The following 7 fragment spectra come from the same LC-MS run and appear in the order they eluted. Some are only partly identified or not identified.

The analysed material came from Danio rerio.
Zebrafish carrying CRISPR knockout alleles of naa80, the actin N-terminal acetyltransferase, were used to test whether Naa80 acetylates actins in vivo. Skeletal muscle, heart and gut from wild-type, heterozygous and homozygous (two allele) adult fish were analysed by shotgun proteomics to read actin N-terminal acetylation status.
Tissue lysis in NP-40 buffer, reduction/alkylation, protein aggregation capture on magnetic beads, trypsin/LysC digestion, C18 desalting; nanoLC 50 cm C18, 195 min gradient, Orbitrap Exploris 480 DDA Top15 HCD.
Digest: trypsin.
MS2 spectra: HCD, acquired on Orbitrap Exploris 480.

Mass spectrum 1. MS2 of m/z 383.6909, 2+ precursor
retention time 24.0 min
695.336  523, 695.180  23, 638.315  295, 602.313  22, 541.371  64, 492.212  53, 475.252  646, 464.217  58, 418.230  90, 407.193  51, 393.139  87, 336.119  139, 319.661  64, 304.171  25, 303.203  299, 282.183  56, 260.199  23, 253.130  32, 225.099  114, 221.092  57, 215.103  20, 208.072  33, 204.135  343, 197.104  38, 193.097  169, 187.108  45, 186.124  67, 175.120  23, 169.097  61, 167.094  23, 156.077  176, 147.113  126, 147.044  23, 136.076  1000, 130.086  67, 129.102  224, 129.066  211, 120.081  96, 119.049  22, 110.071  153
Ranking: {"AGYGDVGK": "99%"}
Matched peaks: 129.07 -> b2, 129.10 -> y1-H2O, 130.09 -> y1-NH3, 136.08 -> imm(Y), 147.11 -> y1, 186.12 -> y2-H2O, 187.11 -> y2-NH3, 193.10 -> internal GY-CO, 204.14 -> y2, 215.10 -> internal DV, 221.09 -> internal GY, 303.20 -> y3, 319.66 -> y6²⁺, 336.12 -> internal YGD, 393.14 -> internal GYGD, 418.23 -> y4, 475.25 -> y5, 638.32 -> y6, 695.34 -> y7

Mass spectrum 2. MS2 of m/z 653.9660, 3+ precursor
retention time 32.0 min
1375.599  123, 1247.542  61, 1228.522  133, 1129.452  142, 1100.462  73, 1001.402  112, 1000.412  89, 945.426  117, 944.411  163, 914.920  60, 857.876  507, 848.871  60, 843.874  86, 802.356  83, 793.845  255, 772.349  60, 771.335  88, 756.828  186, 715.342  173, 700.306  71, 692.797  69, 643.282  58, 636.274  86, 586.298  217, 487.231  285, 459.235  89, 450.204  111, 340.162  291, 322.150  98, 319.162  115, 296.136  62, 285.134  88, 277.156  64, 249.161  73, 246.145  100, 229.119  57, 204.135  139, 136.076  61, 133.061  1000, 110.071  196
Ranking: {"TTHFVEGGDAGNREDQIN": "99%"}
Matched peaks: 110.07 -> imm(H), 133.06 -> y1, 229.12 -> y2-NH3, 246.15 -> y2, 285.13 -> internal HF, 322.15 -> b3-H2O, 340.16 -> b3, 459.24 -> a4, 487.23 -> b4, 586.30 -> b5, 715.34 -> b6, 793.85 -> b15²⁺, 802.36 -> y15-NH3²⁺, 848.87 -> b16-H2O²⁺, 857.88 -> b16²⁺, 944.41 -> b9, 1228.52 -> y12-NH3

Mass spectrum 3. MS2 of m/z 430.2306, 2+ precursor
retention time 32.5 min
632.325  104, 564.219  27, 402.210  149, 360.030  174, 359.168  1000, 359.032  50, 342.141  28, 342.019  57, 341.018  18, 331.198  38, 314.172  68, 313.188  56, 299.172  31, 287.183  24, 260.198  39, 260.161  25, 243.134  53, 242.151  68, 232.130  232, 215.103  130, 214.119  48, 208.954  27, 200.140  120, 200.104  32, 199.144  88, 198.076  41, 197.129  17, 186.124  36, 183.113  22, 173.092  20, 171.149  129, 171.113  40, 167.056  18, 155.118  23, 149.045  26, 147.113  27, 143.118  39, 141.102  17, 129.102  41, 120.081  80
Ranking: {"NIGAEDLK": "55%"}
Matched peaks: 129.10 -> y1-H2O, 147.11 -> y1, 200.14 -> a2, 260.20 -> y2, 632.33 -> y6

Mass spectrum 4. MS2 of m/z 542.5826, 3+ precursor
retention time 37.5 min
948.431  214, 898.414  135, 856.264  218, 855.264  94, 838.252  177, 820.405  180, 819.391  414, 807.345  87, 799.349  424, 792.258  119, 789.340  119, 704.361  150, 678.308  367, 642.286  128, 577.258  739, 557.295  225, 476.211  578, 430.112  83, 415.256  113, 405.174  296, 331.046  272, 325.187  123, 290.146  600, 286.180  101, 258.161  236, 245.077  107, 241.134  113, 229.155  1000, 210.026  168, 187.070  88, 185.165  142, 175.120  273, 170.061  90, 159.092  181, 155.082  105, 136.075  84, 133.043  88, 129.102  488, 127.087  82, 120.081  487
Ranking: {"KLGEEFDETTADDR": "99%"}
Matched peaks: 120.08 -> imm(F), 175.12 -> y1, 187.07 -> internal GE, 245.08 -> internal DE, 290.15 -> y2, 405.17 -> y3, 476.21 -> y4, 557.30 -> b5, 577.26 -> y5, 678.31 -> y6, 704.36 -> b6, 789.34 -> y7-H2O, 807.35 -> y7, 819.39 -> b7, 948.43 -> b8

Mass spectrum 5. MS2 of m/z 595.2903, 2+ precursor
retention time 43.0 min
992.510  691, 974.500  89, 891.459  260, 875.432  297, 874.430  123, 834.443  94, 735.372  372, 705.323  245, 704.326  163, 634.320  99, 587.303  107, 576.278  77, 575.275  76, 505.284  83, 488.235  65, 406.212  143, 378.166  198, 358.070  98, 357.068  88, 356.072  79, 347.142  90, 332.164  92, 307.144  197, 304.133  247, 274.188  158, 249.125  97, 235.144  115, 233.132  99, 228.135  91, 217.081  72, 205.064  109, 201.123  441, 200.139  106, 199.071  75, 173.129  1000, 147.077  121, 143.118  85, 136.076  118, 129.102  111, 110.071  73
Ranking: {"ESVGIEADDVR": "90%"}
Matched peaks: 199.07 -> b2-H2O, 217.08 -> b2, 274.19 -> y2, 575.28 -> y5, 704.33 -> y6, 874.43 -> y8

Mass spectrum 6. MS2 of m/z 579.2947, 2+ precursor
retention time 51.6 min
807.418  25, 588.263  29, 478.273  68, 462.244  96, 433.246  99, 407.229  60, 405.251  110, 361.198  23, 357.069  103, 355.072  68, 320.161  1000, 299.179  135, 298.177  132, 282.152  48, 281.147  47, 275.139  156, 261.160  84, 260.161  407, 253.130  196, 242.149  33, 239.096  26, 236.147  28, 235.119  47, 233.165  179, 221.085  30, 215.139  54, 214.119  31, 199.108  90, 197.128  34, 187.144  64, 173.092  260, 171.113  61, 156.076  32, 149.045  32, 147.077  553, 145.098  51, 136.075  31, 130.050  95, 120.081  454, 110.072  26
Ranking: {"TIIQNPTDQQ": "65%"}
Matched peaks: 130.05 -> y1-NH3, 147.08 -> y1, 187.14 -> a2, 197.13 -> b2-H2O, 215.14 -> b2, 275.14 -> y2, 588.26 -> y5

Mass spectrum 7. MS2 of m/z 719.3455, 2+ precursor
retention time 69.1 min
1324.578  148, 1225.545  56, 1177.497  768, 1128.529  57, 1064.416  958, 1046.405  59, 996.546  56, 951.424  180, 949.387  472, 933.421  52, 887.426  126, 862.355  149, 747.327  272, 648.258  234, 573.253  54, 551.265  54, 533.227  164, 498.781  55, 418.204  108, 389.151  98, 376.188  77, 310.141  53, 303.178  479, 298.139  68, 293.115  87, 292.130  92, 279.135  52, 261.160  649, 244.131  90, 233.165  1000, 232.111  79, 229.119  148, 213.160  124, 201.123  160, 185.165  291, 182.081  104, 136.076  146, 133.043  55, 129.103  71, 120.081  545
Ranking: {"IVDDLKDEAEQY": "45%"}
Matched peaks: 136.08 -> imm(Y), 182.08 -> y1, 185.17 -> a2, 213.16 -> b2, 292.13 -> y2-H2O, 293.12 -> y2-NH3, 310.14 -> y2, 1128.53 -> b10, 1225.55 -> y10, 1324.58 -> y11